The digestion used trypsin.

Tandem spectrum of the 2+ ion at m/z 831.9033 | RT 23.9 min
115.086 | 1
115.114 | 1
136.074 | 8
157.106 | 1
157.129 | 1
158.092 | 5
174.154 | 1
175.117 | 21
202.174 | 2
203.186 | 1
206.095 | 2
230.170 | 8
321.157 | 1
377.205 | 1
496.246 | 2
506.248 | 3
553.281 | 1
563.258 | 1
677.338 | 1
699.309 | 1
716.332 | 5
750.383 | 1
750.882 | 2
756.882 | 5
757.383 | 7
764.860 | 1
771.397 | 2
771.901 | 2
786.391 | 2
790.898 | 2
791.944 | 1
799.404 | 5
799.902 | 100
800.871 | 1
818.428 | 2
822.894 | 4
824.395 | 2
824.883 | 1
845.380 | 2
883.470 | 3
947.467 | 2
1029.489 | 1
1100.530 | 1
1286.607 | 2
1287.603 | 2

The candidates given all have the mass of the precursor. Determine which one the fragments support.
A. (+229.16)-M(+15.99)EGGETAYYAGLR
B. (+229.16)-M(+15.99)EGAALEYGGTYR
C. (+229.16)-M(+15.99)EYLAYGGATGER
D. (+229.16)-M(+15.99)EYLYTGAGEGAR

Option B: (+229.16)-M(+15.99)EGAALEYGGTYR. The b and y ion matches total 6 for A, 13 for B, 4 for C and 4 for D.

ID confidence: 99%
Interpreted peaks: 799.902 -> parent-CH4SO 2+, 175.117 -> y1, 136.074 -> imm Y, 230.170 -> whole tag, 158.092 -> y1-NH3, 716.332 -> y6, 822.894 -> parent-H2O 2+, 883.470 -> b7-CH4SO, 506.248 -> b2, 947.467 -> b7, 845.380 -> y7, 1287.603 -> y12 M+1, 818.428 -> b6, 1286.607 -> y12, 496.246 -> y4, 563.258 -> b3, 377.205 -> b1, 321.157 -> y2-NH3, 553.281 -> y5, 699.309 -> y6-NH3, 157.106 -> y1-H2O, 1029.489 -> y9, 1100.530 -> y10